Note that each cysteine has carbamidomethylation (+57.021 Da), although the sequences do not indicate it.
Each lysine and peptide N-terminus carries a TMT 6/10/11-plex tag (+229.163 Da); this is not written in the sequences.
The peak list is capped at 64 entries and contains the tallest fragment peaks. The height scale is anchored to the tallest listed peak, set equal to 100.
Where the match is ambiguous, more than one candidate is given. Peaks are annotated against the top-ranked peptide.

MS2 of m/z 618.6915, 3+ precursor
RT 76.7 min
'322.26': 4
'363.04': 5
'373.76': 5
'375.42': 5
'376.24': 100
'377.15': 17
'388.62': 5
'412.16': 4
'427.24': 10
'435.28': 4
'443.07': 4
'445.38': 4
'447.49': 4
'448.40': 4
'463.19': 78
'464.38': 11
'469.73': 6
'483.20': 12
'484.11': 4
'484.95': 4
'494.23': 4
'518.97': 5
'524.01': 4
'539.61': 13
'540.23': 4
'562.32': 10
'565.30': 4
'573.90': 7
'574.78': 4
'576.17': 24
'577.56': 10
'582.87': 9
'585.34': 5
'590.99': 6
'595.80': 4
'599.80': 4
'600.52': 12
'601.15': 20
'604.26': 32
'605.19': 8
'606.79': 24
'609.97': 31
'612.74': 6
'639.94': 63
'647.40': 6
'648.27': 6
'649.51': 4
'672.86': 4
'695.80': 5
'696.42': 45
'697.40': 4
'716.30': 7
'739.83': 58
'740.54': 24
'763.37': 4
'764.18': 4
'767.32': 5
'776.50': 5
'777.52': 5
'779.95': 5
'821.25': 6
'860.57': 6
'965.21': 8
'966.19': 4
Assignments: 376.24 is y1, 377.15 is y1 isotope, 463.19 is y2, 464.38 is y2 isotope, 483.20 is b6++, 539.61 is b7++, 573.90 is y8++, 576.17 is y3, 604.26 is b8++, 639.94 is b9++, 647.40 is y4, 696.42 is b10++, 739.83 is b11++, 776.50 is y5, 777.52 is y11++, 965.21 is b6, 966.19 is b6 isotope
Possible peptides: {"ALYMAWLEALSK": 0.99}
Modified residues: only the fixed ones
Calculated mass: 1853.0527 Da
Backbone bonds with an ion: 8 of 11
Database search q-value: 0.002
Organism: Homo sapiens
Neutral mass: 1853.053 Da
Termini: one end was not made by the enzyme

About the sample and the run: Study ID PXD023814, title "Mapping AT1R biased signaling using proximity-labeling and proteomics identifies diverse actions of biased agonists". The biological source of the sample is Homo sapiens. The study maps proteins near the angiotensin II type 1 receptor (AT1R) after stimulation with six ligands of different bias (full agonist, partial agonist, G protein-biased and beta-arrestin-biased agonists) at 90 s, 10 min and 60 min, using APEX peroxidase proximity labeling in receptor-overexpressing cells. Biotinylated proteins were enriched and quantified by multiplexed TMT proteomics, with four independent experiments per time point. Conditions of this sample: material: cells (streptavidin-enriched proximity-labeled proteins); genotype: doxycycline-inducible AT1R-APEX overexpression; extract: biotin-streptavidin enrichment; method: TMT multiplexed labeling, Orbitrap. Digestion: trypsin. Which fragmentation method? CID. Fragment tolerance: 0.5 m/z.